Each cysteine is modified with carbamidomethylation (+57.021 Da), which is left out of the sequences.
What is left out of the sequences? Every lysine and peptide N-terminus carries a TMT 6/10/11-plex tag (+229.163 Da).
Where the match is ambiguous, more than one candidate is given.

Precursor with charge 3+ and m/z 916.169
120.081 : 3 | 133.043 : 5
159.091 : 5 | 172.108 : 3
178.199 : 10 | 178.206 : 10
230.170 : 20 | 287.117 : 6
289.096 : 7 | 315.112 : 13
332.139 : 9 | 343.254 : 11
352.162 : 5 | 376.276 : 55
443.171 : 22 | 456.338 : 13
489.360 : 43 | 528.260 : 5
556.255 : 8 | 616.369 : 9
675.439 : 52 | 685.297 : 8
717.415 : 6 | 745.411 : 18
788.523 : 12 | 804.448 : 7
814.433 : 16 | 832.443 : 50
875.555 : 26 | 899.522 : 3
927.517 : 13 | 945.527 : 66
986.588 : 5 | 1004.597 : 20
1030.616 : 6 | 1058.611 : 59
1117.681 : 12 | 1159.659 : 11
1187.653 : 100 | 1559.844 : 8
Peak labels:
y1	376.276
y2	489.360
y3	675.439
y4	788.523
y5	875.555
y6	1004.597
y7	1117.681
y11	1559.844
b1	343.254
b2	456.338
b3	616.369
b4	745.411
b5	832.443
b6	945.527
b7	1058.611
b8	1187.653
y6-H2O	986.588
b5-H2O	814.433
b6-H2O	927.517
a4	717.415
a5	804.448
a7	1030.616
a8	1159.659
internal-CQ	289.096
internal-PGC	315.112
internal-PGCQ	443.171
internal-PGCQL	556.255
internal-PGCQLE	685.297
imm C(cam)	133.043
imm W	159.091
intact tag	230.170
Top hit: LLCESLLEPGCQLESLWIK
Confidence: 0.99
PTMs: only the fixed ones | Matched intensity: 93% | Observed mass: 2745.485 Da | Order not fixed by the main ion series: P9-Q12

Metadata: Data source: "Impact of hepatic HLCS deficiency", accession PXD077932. The sample is from Mus musculus. Sample conditions: run type: fraction series; material: liver; genotype: Hlcs floxed; time: 24 h fasted; tmt mix: eGFP-injected control and iCre-injected Hlcs liver knockout; fraction: 11. The proteins were cleaved with trypsin. These are HCD spectra acquired on Orbitrap Fusion Lumos.